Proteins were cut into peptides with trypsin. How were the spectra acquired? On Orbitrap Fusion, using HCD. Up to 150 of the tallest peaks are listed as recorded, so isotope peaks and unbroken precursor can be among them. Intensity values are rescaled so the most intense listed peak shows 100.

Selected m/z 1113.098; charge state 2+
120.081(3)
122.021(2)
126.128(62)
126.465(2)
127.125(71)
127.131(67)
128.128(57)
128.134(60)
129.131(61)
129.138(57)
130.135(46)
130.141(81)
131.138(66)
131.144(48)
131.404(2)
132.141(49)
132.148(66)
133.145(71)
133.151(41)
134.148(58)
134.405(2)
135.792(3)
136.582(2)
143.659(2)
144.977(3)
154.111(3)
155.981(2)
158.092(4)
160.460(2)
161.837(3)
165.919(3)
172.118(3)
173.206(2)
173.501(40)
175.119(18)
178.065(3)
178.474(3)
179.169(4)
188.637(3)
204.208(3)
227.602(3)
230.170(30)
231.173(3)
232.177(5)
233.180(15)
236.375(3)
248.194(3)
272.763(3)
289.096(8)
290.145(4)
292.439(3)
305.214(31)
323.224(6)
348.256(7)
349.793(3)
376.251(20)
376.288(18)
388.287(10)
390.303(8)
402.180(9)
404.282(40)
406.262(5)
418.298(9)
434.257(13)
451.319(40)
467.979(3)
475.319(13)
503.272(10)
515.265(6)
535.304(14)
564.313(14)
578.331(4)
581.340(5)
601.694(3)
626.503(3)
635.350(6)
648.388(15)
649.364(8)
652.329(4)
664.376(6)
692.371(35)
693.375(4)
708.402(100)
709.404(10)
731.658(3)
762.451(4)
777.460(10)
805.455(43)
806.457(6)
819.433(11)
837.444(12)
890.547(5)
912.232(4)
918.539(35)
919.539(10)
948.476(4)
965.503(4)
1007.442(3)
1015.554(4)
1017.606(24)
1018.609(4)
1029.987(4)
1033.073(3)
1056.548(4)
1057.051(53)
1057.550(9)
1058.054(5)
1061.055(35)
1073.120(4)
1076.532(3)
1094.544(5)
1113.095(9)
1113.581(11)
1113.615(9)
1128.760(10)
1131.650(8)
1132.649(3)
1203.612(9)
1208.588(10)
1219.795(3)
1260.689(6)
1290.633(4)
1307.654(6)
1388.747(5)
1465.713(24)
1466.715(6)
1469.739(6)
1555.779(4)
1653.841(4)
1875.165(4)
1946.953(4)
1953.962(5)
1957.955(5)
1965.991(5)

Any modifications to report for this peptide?
Yes, the peptide has a TMTpro tag on the N-terminus, carbamidomethylation on C2, carbamidomethylation on C12 and a TMTpro tag on K13.

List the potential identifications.
[TMTpro]-VC[Carbamidomethyl]QLLVNEQEPC[Carbamidomethyl]K[TMTpro]
ID confidence: 99%
Other possibilities: none found

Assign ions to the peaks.
126.128	reporter ion
127.125	reporter ion
127.131	reporter ion
128.128	reporter ion
128.134	reporter ion
129.131	reporter ion
129.138	reporter ion
130.135	reporter ion
130.141	reporter ion
131.138	reporter ion
131.144	reporter ion
132.141	reporter ion
132.148	reporter ion
133.145	reporter ion
133.151	reporter ion
134.148	reporter ion
289.096	internal C[Carbamidomethyl]Q
305.214	cleaved tag
376.288	a1
402.180	internal C[Carbamidomethyl]QL
404.282	b1
451.319	y1
515.265	internal C[Carbamidomethyl]QLL
564.313	b2
664.376	a3
692.371	b3
693.375	b3 isotope
708.402	y3
709.404	y3 isotope
777.460	a4
805.455	b4
806.457	b4 isotope
819.433	y4-H2O
837.444	y4
890.547	a5
918.539	b5
919.539	b5 isotope
948.476	y5-NH3
965.503	y5
1017.606	b6
1018.609	b6 isotope
1076.532	y6-H2O
1094.544	y6
1113.095	p 2+
1131.650	b7
1132.649	b7 isotope
1208.588	y7
1260.689	b8
1290.633	y8-NH3
1307.654	y8
1388.747	b9

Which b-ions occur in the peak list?
b1, b2, b3, b4, b5, b6, b7, b8 and b9.